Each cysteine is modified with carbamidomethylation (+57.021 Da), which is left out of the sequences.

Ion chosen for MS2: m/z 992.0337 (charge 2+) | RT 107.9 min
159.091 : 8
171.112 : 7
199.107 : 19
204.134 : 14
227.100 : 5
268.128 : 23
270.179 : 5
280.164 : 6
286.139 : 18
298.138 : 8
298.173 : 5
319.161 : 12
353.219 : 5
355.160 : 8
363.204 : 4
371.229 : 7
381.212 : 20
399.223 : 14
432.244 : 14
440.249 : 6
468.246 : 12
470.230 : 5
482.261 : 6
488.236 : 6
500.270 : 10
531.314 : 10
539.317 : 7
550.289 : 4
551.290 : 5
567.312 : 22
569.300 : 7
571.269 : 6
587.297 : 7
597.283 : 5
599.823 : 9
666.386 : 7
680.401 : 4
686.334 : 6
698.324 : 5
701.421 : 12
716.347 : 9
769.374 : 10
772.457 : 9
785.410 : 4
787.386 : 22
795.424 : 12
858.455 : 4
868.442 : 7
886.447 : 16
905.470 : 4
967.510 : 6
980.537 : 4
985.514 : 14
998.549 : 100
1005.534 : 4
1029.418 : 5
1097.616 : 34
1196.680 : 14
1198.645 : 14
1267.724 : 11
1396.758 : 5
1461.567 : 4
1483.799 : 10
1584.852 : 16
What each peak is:
- y2, 204.134
- y3, 319.161
- y4, 432.244
- y5, 531.314
- y7, 701.421
- y8, 772.457
- y10, 998.549
- y11, 1097.616
- y12, 1196.680
- y13, 1267.724
- y14, 1396.758
- y15, 1483.799
- y16, 1584.852
- b2, 199.107
- b3, 286.139
- b4, 399.223
- b5, 500.270
- b6, 587.297
- b7, 716.347
- b8, 787.386
- b9, 886.447
- b10, 985.514
- y10-H2O, 980.537
- b3-H2O, 268.128
- b4-H2O, 381.212
- b5-H2O, 482.261
- b6-H2O, 569.300
- b7-H2O, 698.324
- b8-H2O, 769.374
- b9-H2O, 868.442
- b10-H2O, 967.510
- a2, 171.112
- a4, 371.229
- a9, 858.455
- int(PE), 227.100
- int(AVV), 270.179
- int(PSI-H2O), 280.164
- int(PEA), 298.138
- int(PSI), 298.173
- int(PEAG), 355.160
- int(PEAGL), 468.246
- int(PEAGLV), 567.312
Potential peptides:
1) TPSITSEAVVPEAGLVIDGK - firm, 99%
Mods: none
Formula: C87H147N21O31
Mass error: -2.2 ppm
Matched intensity: 81%
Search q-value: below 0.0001
Species: Homo sapiens

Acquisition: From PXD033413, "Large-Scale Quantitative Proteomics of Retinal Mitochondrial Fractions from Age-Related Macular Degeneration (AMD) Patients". The sample was sourced from Homo sapiens. The sample: material: retinal pigment epithelium, organelle-enriched fraction; clinical group: no AMD (Minnesota Grading System stage 1). Cleaved with trypsin. MS used: Orbitrap Fusion Lumos.